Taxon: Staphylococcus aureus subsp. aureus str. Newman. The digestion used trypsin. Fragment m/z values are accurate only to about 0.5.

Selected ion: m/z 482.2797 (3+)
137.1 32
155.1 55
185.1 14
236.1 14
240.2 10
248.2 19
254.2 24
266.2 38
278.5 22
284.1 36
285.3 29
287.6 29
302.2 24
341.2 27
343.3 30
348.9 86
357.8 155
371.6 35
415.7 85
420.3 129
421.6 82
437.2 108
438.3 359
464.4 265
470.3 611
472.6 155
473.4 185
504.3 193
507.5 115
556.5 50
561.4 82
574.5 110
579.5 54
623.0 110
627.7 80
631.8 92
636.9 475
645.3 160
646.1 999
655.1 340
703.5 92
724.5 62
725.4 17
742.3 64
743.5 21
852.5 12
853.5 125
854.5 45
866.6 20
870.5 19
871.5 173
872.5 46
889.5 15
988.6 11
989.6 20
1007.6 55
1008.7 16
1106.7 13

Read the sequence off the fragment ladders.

Precursor neutral mass is 1443.817 Da (m/z 482.2797, charge state 3+).

y-ion ladder, read starting at the C-terminus, from H2O plus a proton (19.018):
y? 155.1: +136.1 = an unread stretch
y? 254.2: +99.1 = V
y? 341.2: +87.0 = S
y? 438.3: +97.1 = P
y? 574.5: +136.2 = an unread stretch
y? 703.5: +129.0 = E
y? 866.6: +163.1 = Y
Gap from the last y ion to MH+: 578.2 = an unread stretch

b-ion ladder, read starting at the N-terminus, from a single proton (1.007):
b? 579.5: +578.5 = an unread stretch
b? 742.3: +162.8 = Y
b? 871.5: +129.2 = E
b? 1007.6: +136.1 = an unread stretch

What the steps support is (578.5 Da)YE(136.1 Da)PSV(136.1 Da); they leave the rest open.

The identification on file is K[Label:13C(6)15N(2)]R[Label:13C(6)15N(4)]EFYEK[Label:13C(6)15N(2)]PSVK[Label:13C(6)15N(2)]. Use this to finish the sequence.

- K[Label:13C(6)15N(2)]R[Label:13C(6)15N(4)]EF: calculated 578.330, observed 578.5
- K[Label:13C(6)15N(2)]: calculated 136.109, observed 136.1
- K[Label:13C(6)15N(2)]: calculated 136.109, observed 136.1
Its calculated mass is 1443.818 Da, and the precursor gives 1443.817.

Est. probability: 99%
Ions assigned: 155.1 [y1], 254.2 [y2], 341.2 [y3], 438.3 [y4], 574.5 [y5], 703.5 [y6], 866.6 [y7], 507.5 [y8(2+)], 655.1 [y10(2+)], 437.2 [y10(3+)], 579.5 [b4], 742.3 [b5], 371.6 [b5(2+)], 871.5 [b6], 1007.6 [b7], 504.3 [b7(2+)], 646.1 [b10(2+)], 137.1 [y1-H2O], 420.3 [y4-H2O], 556.5 [y5-H2O], 343.3 [y6-H2O(2+)], 561.4 [b4-H2O], 724.5 [b5-H2O], 853.5 [b6-H2O], 989.6 [b7-H2O], 636.9 [b10-H2O(2+)], 743.5 [b5 isotope], 872.5 [b6 isotope], 1008.7 [b7 isotope]